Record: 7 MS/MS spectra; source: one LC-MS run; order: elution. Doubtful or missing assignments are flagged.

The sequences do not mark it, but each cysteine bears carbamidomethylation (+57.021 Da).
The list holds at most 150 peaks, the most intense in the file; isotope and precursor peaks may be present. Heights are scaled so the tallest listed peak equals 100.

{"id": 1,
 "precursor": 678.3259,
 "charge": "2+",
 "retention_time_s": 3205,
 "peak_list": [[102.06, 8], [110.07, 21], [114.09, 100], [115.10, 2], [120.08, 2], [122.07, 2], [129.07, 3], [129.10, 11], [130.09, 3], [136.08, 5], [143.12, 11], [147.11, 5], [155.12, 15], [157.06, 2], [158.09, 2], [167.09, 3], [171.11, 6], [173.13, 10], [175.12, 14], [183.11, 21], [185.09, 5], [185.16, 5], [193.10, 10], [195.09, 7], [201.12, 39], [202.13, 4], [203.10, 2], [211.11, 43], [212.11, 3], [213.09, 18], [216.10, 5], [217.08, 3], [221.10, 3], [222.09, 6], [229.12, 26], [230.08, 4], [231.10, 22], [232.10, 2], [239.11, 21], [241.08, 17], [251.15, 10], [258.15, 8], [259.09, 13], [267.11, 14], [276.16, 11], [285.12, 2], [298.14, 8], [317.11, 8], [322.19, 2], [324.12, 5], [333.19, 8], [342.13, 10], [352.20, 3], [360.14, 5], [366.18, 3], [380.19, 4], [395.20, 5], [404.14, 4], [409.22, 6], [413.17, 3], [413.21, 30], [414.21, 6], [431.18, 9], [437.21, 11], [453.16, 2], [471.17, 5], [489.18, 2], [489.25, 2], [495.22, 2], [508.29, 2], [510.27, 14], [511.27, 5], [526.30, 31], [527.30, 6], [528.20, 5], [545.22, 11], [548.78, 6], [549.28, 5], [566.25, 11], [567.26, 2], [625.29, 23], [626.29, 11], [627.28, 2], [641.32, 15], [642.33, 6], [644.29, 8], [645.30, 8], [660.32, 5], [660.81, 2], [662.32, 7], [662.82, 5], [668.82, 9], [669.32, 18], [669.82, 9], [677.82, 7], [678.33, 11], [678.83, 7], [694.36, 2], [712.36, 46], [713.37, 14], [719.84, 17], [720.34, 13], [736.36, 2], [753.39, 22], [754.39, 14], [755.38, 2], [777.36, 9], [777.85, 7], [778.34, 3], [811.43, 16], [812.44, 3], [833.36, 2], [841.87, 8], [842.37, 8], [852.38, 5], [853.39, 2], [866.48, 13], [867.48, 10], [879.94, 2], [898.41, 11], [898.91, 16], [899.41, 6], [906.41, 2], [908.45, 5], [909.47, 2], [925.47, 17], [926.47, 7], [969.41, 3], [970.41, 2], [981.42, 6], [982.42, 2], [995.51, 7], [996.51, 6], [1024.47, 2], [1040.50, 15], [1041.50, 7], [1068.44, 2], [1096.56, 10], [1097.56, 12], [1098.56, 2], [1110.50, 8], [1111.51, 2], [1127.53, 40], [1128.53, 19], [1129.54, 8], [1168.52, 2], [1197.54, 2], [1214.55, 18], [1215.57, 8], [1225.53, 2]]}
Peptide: [+42.0106]-VSSDNVADLHEK
Posterior probability: 0.85
Runners-up: another sequence or form 0.15
Annotated peaks: 147.11 is y(1) | 276.16 is y(2) | 413.21 is y(3) | 526.30 is y(4) | 641.32 is y(5) | 712.36 is y(6) | 811.43 is y(7) | 925.47 is y(8) | 1040.50 is y(9) | 1127.53 is y(10) | 1214.55 is y(11) | 229.12 is b(2) | 431.18 is b(4) | 545.22 is b(5) | 644.29 is b(6) | 129.10 is y(1)-18 | 130.09 is y(1)-17 | 258.15 is y(2)-18 | 395.20 is y(3)-18 | 508.29 is y(4)-18 | 694.36 is y(6)-18 | 908.45 is y(8)-17 | 1110.50 is y(10)-17 | 1197.54 is y(11)-17 | 211.11 is b(2)-18 | 298.14 is b(3)-18 | 413.17 is b(4)-18 | 528.20 is b(5)-17 | 114.09 is a(1) | 201.12 is a(2) | 669.32 is p-18(2+) | 678.33 is p(2+) | 143.12 is internal VA-28 | 171.11 is internal VA | 230.08 is internal DN | 239.11 is internal HE-28 | 251.15 is internal LH | 267.11 is internal HE | 317.11 is internal SDN | 366.18 is internal DLH | 380.19 is internal LHE | 404.14 is internal SSDN | 437.21 is internal ADLH | 495.22 is internal DLHE | 102.06 is E immonium | 110.07 is H immonium | 115.10 is a(1) iso1 | 202.13 is a(2) iso1 | 212.11 is b(2)-18 iso1 | 414.21 is y(3) iso1 | 527.30 is y(4) iso1 | 642.33 is y(5) iso1 | 669.82 is p-18(2+) iso1 | 678.83 is p(2+) iso1 | 713.37 is y(6) iso1 | 812.44 is y(7) iso1 | 926.47 is y(8) iso1 | 1041.50 is y(9) iso1 | 1111.51 is y(10)-17 iso1 | 1128.53 is y(10) iso1 | 1129.54 is y(10) iso2 | 1215.57 is y(11) iso1

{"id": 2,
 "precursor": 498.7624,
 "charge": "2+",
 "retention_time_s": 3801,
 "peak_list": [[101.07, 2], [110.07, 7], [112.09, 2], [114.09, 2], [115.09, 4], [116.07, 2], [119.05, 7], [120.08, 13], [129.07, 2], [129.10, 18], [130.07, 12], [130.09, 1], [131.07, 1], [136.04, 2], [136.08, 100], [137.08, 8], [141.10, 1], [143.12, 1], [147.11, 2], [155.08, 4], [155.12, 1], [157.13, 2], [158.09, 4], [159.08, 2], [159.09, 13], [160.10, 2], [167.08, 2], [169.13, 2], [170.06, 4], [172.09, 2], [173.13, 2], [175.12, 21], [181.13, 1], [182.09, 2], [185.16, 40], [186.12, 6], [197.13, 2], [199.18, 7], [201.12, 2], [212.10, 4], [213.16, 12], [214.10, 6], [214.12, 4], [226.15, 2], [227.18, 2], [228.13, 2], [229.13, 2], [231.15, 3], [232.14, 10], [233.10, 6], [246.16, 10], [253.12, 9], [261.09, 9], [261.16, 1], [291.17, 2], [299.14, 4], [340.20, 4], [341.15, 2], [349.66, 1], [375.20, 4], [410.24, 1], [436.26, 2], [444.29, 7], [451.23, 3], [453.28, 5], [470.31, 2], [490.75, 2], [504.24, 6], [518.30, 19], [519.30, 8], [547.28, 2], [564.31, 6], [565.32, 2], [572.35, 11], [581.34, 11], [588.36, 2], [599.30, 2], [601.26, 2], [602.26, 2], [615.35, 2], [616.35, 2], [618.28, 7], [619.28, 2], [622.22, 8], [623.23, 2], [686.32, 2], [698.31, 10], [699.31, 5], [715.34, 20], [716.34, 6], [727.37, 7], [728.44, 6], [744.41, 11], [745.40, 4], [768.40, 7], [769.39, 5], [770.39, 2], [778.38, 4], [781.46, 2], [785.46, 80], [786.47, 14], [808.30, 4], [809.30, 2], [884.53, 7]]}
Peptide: [+26.0157]-KANLQYYA
Posterior probability: 0.50
Runners-up: another sequence or form 0.50
Annotated peaks: 253.12 is y(2) | 155.12 is b(1) | 226.15 is b(2) | 340.20 is b(3) | 453.28 is b(4) | 581.34 is b(5) | 291.17 is b(5)(2+) | 744.41 is b(6) | 436.26 is b(4)-17 | 564.31 is b(5)-17 | 727.37 is b(6)-17 | 101.07 is Q immonium | 136.08 is Y immonium | 137.08 is Y immonium iso1 | 565.32 is b(5)-17 iso1

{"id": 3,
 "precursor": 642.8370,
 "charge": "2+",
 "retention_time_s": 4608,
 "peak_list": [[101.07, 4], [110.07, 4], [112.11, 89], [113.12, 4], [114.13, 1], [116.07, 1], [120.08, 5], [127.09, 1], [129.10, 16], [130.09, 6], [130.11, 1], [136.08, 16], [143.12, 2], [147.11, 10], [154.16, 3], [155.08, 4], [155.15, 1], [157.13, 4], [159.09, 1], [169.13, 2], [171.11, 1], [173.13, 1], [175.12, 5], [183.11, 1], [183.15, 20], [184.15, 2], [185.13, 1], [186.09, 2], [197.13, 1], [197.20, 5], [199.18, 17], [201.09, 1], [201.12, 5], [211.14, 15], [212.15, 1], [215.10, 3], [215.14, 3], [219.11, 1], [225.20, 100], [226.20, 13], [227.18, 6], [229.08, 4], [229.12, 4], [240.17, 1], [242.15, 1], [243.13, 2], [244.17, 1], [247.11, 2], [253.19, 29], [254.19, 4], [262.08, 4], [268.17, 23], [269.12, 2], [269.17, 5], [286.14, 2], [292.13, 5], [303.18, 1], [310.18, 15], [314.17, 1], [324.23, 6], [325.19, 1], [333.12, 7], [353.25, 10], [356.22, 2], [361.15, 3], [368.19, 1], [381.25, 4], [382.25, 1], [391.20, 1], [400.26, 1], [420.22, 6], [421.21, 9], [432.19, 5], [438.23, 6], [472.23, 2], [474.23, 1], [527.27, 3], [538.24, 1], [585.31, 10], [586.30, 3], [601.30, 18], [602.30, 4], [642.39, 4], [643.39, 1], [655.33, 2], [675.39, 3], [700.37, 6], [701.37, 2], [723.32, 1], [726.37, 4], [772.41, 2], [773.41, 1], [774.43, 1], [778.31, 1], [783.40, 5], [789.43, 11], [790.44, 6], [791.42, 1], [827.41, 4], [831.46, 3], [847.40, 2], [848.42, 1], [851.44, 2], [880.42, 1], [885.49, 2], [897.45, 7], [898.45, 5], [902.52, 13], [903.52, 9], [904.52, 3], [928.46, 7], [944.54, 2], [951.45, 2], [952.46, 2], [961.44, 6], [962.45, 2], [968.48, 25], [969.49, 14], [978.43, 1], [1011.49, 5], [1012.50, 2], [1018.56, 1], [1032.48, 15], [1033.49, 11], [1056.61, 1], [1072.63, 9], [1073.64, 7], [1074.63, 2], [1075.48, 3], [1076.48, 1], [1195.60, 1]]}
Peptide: [+26.0157]-LLANM[+15.9949]VYQYK
Posterior probability: 0.90
Runners-up: n/a
Annotated peaks: 147.11 is y(1) | 310.18 is y(2) | 438.23 is y(3) | 601.30 is y(4) | 700.37 is y(5) | 847.40 is y(6) | 961.44 is y(7) | 1032.48 is y(8) | 253.19 is b(2) | 324.23 is b(3) | 585.31 is b(5) | 129.10 is y(1)-18 | 130.09 is y(1)-17 | 420.22 is y(3)-18 | 421.21 is y(3)-17 | 897.45 is y(7)-64 | 968.48 is y(8)-64 | 112.11 is a(1) | 225.20 is a(2) | 157.13 is internal LA-28 | 185.13 is internal LA | 186.09 is internal AN | 219.11 is internal M[+15.9949]V-28 | 247.11 is internal M[+15.9949]V | 262.08 is internal NM[+15.9949] | 292.13 is internal YQ | 333.12 is internal ANM[+15.9949] | 361.15 is internal NM[+15.9949]V | 391.20 is internal VYQ | 432.19 is internal ANM[+15.9949]V | 101.07 is Q immonium | 136.08 is Y immonium | 113.12 is a(1) iso1 | 130.11 is y(1)-18 iso1 | 226.20 is a(2) iso1 | 254.19 is b(2) iso1 | 602.30 is y(4) iso1 | 701.37 is y(5) iso1 | 898.45 is y(7)-64 iso1 | 962.45 is y(7) iso1 | 969.49 is y(8)-64 iso1 | 1033.49 is y(8) iso1

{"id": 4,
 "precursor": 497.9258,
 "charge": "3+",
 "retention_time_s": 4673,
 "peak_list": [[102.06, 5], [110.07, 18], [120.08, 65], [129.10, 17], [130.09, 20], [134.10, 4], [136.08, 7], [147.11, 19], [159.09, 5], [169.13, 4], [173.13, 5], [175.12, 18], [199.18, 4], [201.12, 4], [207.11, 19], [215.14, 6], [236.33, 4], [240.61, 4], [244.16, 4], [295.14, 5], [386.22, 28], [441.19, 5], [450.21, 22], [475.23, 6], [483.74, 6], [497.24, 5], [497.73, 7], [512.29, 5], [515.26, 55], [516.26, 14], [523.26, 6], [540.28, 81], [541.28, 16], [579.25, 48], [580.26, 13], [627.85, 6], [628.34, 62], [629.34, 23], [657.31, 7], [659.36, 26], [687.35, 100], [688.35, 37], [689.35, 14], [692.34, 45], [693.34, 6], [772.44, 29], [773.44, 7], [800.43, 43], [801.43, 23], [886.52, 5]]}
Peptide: [+26.0157]-ERVEFILEQM[+15.9949]R
Posterior probability: 0.45
Runners-up: another sequence or form 0.55
Annotated peaks: 175.12 is y(1) | 450.21 is y(3) | 579.25 is y(4) | 692.34 is y(5) | 540.28 is b(4) | 687.35 is b(5) | 800.43 is b(6) | 386.22 is y(3)-64 | 515.26 is y(4)-64 | 628.34 is y(5)-64 | 295.14 is b(2)-17 | 659.36 is a(5) | 772.44 is a(6) | 102.06 is E immonium | 120.08 is F immonium | 516.26 is y(4)-64 iso1 | 541.28 is b(4) iso1 | 580.26 is y(4) iso1 | 629.34 is y(5)-64 iso1 | 688.35 is b(5) iso1 | 689.35 is b(5) iso2 | 693.34 is y(5) iso1 | 773.44 is a(6) iso1 | 801.43 is b(6) iso1

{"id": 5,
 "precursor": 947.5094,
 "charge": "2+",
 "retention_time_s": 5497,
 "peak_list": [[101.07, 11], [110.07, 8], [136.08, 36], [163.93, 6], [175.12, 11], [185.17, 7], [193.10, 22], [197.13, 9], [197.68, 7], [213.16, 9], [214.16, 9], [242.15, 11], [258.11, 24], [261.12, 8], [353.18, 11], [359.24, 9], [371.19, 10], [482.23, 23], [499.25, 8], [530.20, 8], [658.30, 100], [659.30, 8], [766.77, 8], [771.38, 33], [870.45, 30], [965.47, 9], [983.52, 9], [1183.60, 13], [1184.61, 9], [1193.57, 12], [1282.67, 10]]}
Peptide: QIQELVEAIVLP[+15.9949]M[+15.9949]NHK
Posterior probability: 0.45
Runners-up: QIQELVEAIVLPM[+15.9949]NH[+15.9949]K 0.25; another sequence or form 0.30
Localization is not certain.
Annotated peaks, assuming the first: 658.30 is y(5) | 771.38 is y(6) | 870.45 is y(7) | 983.52 is y(8) | 1183.60 is y(10) | 1282.67 is y(11) | 242.15 is b(2) | 499.25 is b(4) | 353.18 is b(3)-17 | 482.23 is b(4)-17 | 101.07 is a(1) | 214.16 is a(2) | 185.17 is internal LV-28 | 213.16 is internal LV | 258.11 is internal QE | 371.19 is internal IQE | 110.07 is H immonium | 659.30 is y(5) iso1 | 1184.61 is y(10) iso1

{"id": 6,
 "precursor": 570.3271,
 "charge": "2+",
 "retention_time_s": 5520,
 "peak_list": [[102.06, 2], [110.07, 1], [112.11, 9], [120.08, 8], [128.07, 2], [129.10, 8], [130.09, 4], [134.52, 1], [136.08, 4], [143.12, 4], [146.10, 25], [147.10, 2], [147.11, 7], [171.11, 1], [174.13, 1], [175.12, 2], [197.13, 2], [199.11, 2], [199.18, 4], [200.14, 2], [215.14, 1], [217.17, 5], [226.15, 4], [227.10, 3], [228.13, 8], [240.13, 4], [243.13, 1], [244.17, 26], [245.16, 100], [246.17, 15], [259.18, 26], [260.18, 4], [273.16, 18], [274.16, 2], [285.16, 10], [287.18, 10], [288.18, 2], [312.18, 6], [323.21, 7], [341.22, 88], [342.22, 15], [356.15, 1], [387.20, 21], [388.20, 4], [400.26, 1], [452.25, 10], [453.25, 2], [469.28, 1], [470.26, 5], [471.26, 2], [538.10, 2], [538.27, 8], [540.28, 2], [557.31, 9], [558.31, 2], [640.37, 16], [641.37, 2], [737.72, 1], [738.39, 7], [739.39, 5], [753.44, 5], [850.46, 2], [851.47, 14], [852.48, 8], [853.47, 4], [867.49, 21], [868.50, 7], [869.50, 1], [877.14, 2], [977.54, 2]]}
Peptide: [+26.0157]-FVNLGIEPPK
Posterior probability: 0.85
Runners-up: another sequence or form 0.15
Annotated peaks: 147.11 is y(1) | 244.17 is y(2) | 341.22 is y(3) | 470.26 is y(4) | 640.37 is y(6) | 867.49 is y(8) | 273.16 is b(2) | 387.20 is b(3) | 557.31 is b(5) | 129.10 is y(1)-18 | 130.09 is y(1)-17 | 226.15 is y(2)-18 | 323.21 is y(3)-18 | 452.25 is y(4)-18 | 850.46 is y(8)-17 | 540.28 is b(5)-17 | 146.10 is a(1) | 245.16 is a(2) | 143.12 is internal LG-28 | 171.11 is internal LG | 199.11 is internal EP-28 | 200.14 is internal NL-28 | 215.14 is internal IE-28 | 227.10 is internal EP | 228.13 is internal NL | 243.13 is internal IE | 285.16 is internal NLG | 102.06 is E immonium | 120.08 is F immonium | 147.10 is a(1) iso1 | 246.17 is a(2) iso1 | 274.16 is b(2) iso1 | 342.22 is y(3) iso1 | 388.20 is b(3) iso1 | 471.26 is y(4) iso1 | 558.31 is b(5) iso1 | 641.37 is y(6) iso1 | 868.50 is y(8) iso1

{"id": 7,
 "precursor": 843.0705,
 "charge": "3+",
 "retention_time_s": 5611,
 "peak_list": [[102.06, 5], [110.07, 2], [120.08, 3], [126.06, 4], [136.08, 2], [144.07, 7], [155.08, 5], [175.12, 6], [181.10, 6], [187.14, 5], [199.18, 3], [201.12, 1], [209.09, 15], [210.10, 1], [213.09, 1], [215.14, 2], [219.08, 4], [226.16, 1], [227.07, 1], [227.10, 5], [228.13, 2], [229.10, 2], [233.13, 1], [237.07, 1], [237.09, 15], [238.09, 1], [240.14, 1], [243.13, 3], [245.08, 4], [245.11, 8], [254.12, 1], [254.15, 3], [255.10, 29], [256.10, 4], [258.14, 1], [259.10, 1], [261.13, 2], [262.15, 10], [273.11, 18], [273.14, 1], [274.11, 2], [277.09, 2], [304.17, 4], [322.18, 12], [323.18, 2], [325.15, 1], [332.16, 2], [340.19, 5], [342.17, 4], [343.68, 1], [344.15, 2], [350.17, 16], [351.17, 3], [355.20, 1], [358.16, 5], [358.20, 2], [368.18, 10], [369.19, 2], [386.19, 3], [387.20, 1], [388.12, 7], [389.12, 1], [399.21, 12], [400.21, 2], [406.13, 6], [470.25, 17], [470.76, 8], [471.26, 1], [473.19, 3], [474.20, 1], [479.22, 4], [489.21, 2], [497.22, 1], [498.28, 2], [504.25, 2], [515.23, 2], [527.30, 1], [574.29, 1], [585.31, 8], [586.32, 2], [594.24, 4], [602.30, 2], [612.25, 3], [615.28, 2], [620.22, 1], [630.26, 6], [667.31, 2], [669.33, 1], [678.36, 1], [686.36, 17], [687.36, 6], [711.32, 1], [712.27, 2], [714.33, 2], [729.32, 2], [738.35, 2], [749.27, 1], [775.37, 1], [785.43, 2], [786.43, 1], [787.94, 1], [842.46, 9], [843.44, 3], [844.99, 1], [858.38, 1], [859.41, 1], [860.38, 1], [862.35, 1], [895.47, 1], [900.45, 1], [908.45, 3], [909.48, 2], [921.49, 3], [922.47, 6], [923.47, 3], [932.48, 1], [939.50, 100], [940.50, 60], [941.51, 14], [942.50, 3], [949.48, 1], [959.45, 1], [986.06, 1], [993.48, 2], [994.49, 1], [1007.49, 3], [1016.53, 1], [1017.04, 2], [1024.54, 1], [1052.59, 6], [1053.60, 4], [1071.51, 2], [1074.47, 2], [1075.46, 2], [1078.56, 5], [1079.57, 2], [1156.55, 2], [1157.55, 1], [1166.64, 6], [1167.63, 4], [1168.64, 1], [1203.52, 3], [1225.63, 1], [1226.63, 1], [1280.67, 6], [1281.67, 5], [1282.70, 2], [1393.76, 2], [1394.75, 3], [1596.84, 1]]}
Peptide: [+42.0106]-ETIEDVEEM[+15.9949]LNNLPGVTSVHSR
Posterior probability: 0.90
Runners-up: n/a
Annotated peaks: 175.12 is y(1) | 262.15 is y(2) | 399.21 is y(3) | 498.28 is y(4) | 585.31 is y(5) | 686.36 is y(6) | 343.68 is y(6)(2+) | 785.43 is y(7) | 939.50 is y(9) | 470.25 is y(9)(2+) | 1052.59 is y(10) | 1166.64 is y(11) | 1280.67 is y(12) | 1393.76 is y(13) | 949.48 is y(17)(2+) | 1071.51 is y(19)(2+) | 273.11 is b(2) | 386.19 is b(3) | 515.23 is b(4) | 630.26 is b(5) | 858.38 is b(7) | 669.33 is y(6)-17 | 921.49 is y(9)-18 | 922.47 is y(9)-17 | 255.10 is b(2)-18 | 368.18 is b(3)-18 | 497.22 is b(4)-18 | 612.25 is b(5)-18 | 711.32 is b(6)-18 | 144.07 is a(1) | 245.11 is a(2) | 358.20 is a(3) | 155.08 is internal PG | 187.14 is internal TI-28 | 201.12 is internal VT | 215.14 is internal TI | 227.07 is internal ED-18 | 228.13 is internal LN | 229.10 is internal NN | 233.13 is internal M[+15.9949]L-28 | 240.14 is internal GVT-18 | 243.13 is internal IE | 245.08 is internal ED | 254.15 is internal PGV | 258.14 is internal GVT | 259.10 is internal EE | 261.13 is internal M[+15.9949]L | 277.09 is internal EM[+15.9949] | 344.15 is internal EDV | 355.20 is internal PGVT | 358.16 is internal IED | 388.12 is internal EEM[+15.9949]-18 | 406.13 is internal EEM[+15.9949] | 473.19 is internal EDVE | 489.21 is internal M[+15.9949]LNN | 102.06 is E immonium | 110.07 is H immonium | 256.10 is b(2)-18 iso1 | 274.11 is b(2) iso1 | 369.19 is b(3)-18 iso1 | 387.20 is b(3) iso1 | 389.12 is internal EEM[+15.9949]-18 iso1 | 400.21 is y(3) iso1 | 470.76 is y(9)(2+) iso1 | 471.26 is y(9)(2+) iso2 | 474.20 is internal EDVE iso1 | 586.32 is y(5) iso1 | 687.36 is y(6) iso1 | 786.43 is y(7) iso1 | 923.47 is y(9)-17 iso1 | 940.50 is y(9) iso1 | 941.51 is y(9) iso2 | 942.50 is y(9) iso3 | 1053.60 is y(10) iso1 | 1167.63 is y(11) iso1 | 1281.67 is y(12) iso1

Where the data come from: This one is from Homo sapiens. Enzyme: trypsin. Acquired on Q Exactive with HCD.